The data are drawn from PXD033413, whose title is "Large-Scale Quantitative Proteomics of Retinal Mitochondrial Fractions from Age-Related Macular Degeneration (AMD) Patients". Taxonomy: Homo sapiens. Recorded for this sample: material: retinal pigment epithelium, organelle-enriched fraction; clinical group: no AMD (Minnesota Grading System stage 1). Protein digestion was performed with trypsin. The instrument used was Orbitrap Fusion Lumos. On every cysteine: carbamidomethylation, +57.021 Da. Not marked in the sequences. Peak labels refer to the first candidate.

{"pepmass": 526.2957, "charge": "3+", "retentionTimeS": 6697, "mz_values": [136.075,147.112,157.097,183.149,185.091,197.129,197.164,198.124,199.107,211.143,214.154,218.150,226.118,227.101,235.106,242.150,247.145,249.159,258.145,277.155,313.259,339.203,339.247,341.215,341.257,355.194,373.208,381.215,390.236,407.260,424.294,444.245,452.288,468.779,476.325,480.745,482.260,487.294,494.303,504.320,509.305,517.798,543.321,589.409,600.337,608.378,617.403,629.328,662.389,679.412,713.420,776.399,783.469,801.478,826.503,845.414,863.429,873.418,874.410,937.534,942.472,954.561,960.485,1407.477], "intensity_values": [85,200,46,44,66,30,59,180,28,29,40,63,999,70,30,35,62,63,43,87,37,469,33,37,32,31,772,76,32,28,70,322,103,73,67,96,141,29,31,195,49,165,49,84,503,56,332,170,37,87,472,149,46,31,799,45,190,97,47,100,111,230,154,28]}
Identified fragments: 147.11 (y1 +K), 218.15 (y2 +A), 381.22 (y3 +Y), 482.26 (y4 +T), 629.33 (y5 +F), 776.40 (y6 +F), 863.43 (y7 +S), 960.49 (y8 +P), 480.75 (y8 2+), 341.26 (b3 +KVL), 504.32 (b4 +Y), 617.40 (b5 +L), 801.48 (b7 +PS), 845.41 (y7-H2O), 942.47 (y8-H2O), 211.14 (b2-NH3), 487.29 (b4-NH3), 783.47 (b7-H2O), 313.26 (a3), 476.33 (a4), 589.41 (a5), 390.24 (int LYL), 136.08 (immonium Y)
Candidate: KVLYLPSFFTYAK
Confidence: 99%
Alternatives: none
Elemental formula: C80H117N15O18
Calculated monoisotopic mass: 1575.8701 Da
Precursor mass error: -3.1 ppm
Explained intensity: 27%
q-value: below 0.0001
Source protein: Mitochondrial carrier homolog 1 (MTCH1, Q9NZJ7)